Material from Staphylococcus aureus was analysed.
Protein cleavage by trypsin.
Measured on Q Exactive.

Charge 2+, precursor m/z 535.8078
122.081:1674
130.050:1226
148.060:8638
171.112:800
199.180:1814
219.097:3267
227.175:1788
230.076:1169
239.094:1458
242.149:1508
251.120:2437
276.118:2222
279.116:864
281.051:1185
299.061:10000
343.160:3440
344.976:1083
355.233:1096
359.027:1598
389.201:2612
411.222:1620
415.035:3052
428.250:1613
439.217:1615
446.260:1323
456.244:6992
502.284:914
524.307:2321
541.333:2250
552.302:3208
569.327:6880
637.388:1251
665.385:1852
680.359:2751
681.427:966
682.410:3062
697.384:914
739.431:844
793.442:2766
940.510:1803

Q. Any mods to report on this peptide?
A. No, nothing to report.

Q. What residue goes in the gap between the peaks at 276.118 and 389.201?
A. The difference is 113.083, which corresponds to leucine or isoleucine (L/I), residue mass 113.084.

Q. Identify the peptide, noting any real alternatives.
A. {"LIDNIIIGAE": "confident"}

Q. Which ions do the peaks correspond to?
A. y_1 (148.060), b_4 (456.244), b_5 (569.327), internal IDN (343.160), y_2 (219.097), b_5-NH3 (552.302), b_6 (682.410), y_4 (389.201), a_5 (541.333), y_3 (276.118), b_6-NH3 (665.385), a_2 (199.180), b_2 (227.175), b_4-NH3 (439.217), a_4 (428.250), internal IGA (242.149), y_1-H2O (130.050), internal DN (230.076), internal IIGA (355.233), y_5 (502.284), internal IG (171.112)

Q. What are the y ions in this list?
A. y1, y2, y3, y4 and y5.